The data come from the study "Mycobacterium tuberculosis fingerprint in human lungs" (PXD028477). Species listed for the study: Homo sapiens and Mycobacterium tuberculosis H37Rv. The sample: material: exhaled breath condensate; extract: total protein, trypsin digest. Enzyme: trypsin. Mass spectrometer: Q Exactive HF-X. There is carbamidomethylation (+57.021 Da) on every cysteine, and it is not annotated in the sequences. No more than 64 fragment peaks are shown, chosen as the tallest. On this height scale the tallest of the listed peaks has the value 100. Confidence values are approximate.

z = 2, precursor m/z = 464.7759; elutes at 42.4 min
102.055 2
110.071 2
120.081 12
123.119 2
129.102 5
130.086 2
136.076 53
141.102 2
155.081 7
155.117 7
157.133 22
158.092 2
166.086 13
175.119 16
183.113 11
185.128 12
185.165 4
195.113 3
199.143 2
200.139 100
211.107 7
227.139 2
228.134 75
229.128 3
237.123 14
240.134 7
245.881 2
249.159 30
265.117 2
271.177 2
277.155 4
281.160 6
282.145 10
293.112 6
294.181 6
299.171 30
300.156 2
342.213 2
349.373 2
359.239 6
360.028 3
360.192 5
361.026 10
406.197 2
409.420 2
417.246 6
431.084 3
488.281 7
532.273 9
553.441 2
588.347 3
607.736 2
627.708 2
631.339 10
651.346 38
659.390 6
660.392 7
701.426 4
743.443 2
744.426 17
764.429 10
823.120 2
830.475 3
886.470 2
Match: AILVDLER
Posterior probability: 0.90
Elemental formula: C41H73N11O13
Intensity explained: 15%
Cleavages seen: 5 of 7
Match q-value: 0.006
Measured neutral mass: 927.537 Da
Ion assignments:
102.055 E immonium
157.133 a2
158.092 y1-NH3
175.119 y1
185.128 b2
417.246 y3
532.273 y4
631.339 y5
744.426 y6